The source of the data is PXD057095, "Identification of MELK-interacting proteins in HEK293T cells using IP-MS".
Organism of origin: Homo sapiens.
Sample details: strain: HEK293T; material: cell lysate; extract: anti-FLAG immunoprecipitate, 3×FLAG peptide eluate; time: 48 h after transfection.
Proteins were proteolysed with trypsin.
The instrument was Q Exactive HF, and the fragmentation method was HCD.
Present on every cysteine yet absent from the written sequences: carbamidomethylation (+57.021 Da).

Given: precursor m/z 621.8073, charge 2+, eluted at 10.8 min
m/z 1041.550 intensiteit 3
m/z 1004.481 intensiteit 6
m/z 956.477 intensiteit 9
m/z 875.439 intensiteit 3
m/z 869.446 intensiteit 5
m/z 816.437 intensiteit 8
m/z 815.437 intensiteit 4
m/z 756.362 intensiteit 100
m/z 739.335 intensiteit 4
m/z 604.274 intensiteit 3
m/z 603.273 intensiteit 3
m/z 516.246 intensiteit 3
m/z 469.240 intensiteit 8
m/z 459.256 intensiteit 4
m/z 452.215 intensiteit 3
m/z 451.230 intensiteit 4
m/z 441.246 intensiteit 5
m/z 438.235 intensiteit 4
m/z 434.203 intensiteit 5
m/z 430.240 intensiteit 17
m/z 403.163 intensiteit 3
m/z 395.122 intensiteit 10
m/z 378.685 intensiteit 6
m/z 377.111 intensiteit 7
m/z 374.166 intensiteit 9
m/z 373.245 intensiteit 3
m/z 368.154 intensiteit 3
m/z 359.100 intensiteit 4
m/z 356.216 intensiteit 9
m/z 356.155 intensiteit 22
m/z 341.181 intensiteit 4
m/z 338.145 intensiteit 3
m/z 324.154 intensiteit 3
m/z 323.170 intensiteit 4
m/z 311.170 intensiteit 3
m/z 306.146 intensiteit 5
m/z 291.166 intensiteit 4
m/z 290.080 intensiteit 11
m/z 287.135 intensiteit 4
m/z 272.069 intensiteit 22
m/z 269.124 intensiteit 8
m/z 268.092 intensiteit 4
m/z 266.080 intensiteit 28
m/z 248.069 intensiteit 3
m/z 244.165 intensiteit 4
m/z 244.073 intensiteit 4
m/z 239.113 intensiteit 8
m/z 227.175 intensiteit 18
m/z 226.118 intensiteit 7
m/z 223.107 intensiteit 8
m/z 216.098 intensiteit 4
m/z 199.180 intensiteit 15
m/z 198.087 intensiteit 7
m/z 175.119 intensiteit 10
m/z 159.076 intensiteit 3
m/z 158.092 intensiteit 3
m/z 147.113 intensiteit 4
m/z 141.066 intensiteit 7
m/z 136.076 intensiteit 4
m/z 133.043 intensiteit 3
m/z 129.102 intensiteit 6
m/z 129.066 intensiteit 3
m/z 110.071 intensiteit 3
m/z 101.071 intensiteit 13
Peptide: GTQSIPNDSPAR (99%)
Mods: none; Error: +0.0 ppm; Bond coverage: 6 of 11; From protein: Coordinator of PRMT5 and differentiation stimulator (COPRS, Q9NQ92); Protein positions: 58-69; Observed mass: 1241.600 Da; Order not shown by the fragments: G1-T2, P6-D8, S9-A11
Peak labels: y1 at 175.119, y4 at 430.240, y7 at 756.362, y7 2+ at 378.685, y8 at 869.446, y9 at 956.477, b2 at 159.076, b3 at 287.135, b4 at 374.166, y1-NH3 at 158.092, y7-NH3 at 739.335, b2-H2O at 141.066, b3-H2O at 269.124, b4-H2O at 356.155, b5-H2O at 469.240, internal-QS-H2O at 198.087, internal-QS at 216.098, imm(Q) at 101.071